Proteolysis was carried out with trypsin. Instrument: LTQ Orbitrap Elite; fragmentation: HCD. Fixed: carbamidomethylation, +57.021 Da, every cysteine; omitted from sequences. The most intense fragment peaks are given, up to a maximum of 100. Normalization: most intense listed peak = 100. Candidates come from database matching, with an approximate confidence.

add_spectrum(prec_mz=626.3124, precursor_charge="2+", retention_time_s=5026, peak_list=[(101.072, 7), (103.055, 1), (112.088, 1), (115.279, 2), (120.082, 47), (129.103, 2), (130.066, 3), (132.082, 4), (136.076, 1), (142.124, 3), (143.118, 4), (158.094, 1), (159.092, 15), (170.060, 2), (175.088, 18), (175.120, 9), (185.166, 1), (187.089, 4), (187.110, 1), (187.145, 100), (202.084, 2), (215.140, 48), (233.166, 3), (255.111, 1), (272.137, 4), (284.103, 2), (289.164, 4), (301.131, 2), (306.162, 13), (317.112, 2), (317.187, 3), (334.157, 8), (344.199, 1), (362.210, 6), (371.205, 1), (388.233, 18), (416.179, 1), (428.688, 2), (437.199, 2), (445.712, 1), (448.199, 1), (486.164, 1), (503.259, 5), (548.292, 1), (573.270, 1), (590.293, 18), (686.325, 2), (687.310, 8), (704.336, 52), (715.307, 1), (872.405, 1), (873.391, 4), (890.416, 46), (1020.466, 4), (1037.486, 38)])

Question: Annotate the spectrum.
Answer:
- y1 +R, 175.120
- y2 +N, 289.164
- y3 +V, 388.233
- y4 +D, 503.259
- y5 +S, 590.293
- y6 +N, 704.336
- y7 +W, 890.416
- y7++, 445.712
- y8 +F, 1037.486
- b2 +TL, 215.140
- b3 +F, 362.210
- b4 +W, 548.292
- y1-NH3, 158.094
- y2-NH3, 272.137
- y3-NH3, 371.205
- y5-NH3, 573.270
- y6-H2O, 686.325
- y6-NH3, 687.310
- y7-H2O, 872.405
- y7-NH3, 873.391
- y7-NH3++, 437.199
- y8-NH3, 1020.466
- b3-H2O, 344.199
- a2, 187.145
- internal-NS, 202.084
- internal-WN, 301.131
- internal-FW-CO, 306.162
- internal-NSD, 317.112
- internal-FW, 334.157
- internal-NSDV, 416.179
- internal-FWN, 448.199
- imm R-NH3, 112.088
- imm F, 120.082
- imm W, 159.092

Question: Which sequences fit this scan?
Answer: TLFWNSDVNR 99%